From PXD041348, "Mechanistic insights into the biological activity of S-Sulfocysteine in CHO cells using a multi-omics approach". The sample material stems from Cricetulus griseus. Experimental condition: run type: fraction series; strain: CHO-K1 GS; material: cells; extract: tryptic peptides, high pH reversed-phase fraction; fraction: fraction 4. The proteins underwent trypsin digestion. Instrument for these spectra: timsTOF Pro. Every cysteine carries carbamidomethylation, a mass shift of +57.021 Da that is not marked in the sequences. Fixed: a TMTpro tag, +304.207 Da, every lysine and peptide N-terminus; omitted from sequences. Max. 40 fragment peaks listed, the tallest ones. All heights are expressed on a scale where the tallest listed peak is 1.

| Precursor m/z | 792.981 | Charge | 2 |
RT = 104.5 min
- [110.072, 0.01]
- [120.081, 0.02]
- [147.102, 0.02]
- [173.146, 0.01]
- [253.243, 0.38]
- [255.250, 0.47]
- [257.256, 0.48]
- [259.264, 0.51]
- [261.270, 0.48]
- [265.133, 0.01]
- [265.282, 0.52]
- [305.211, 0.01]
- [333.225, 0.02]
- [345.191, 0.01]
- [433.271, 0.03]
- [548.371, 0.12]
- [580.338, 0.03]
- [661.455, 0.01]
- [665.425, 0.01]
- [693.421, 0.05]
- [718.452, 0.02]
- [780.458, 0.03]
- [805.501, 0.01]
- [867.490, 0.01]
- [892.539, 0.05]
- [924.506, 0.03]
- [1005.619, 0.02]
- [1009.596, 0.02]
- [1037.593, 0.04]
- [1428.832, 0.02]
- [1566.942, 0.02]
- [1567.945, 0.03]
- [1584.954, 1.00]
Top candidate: QFISSGLPK (confidence 90%)
PTMs: only the fixed ones
Share of listed intensity explained: 33%
Backbone bonds with an ion: 7 of 8
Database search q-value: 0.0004
Observed mass: 1583.947 Da
Order taken from the database: P8-K9
Peak annotations:
mz,ion
120.081,immonium F
305.211,tag ion
433.271,b1
548.371,y2
580.338,b2
661.455,y3
665.425,a3
693.421,b3
780.458,b4
805.501,y5
867.490,b5
892.539,y6
924.506,b6
1005.619,y7
1009.596,a7
1037.593,b7
1584.954,prec